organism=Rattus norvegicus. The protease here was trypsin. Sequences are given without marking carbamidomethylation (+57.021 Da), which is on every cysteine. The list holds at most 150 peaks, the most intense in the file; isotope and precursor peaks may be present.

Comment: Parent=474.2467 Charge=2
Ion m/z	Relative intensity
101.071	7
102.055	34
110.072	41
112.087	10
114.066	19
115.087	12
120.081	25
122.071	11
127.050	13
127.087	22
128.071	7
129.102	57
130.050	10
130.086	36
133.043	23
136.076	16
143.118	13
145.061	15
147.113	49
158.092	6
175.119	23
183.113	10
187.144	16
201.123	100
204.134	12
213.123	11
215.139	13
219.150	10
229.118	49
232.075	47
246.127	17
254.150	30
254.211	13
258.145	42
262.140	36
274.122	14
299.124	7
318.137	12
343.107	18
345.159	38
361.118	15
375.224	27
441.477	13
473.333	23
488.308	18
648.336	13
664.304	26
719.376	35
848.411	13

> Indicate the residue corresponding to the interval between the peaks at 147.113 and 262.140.
The spacing of 115.027 matches aspartate (D), whose residue mass is 115.027.

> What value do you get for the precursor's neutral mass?
946.479 Da = 2 × (m/z − 1.00728).

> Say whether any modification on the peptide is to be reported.
Nope.

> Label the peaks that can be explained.
147.113 is y1, 262.140 is y2, 375.224 is y3, 488.308 is y4, 648.336 is y5, 719.376 is y6, 848.411 is y7, 229.118 is b2, 129.102 is y1-H2O, 130.086 is y1-NH3, 201.123 is a2, 343.107 is int EAC-H2O, 345.159 is int ACL, 361.118 is int EAC, 102.055 is imm(E), 133.043 is imm(C(cam))

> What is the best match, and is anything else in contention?
VEACLLDK, very strong, 99%

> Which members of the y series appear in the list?
y1, y2, y3, y4, y5, y6 and y7.

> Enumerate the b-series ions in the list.
b2.

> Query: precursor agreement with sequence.
The deviation from the calculated m/z of 474.2470 is -0.5 ppm.

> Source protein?
Gamma-interferon-inducible lysosomal thiol reductase (Ifi30, Q499T2), residues 126 to 133.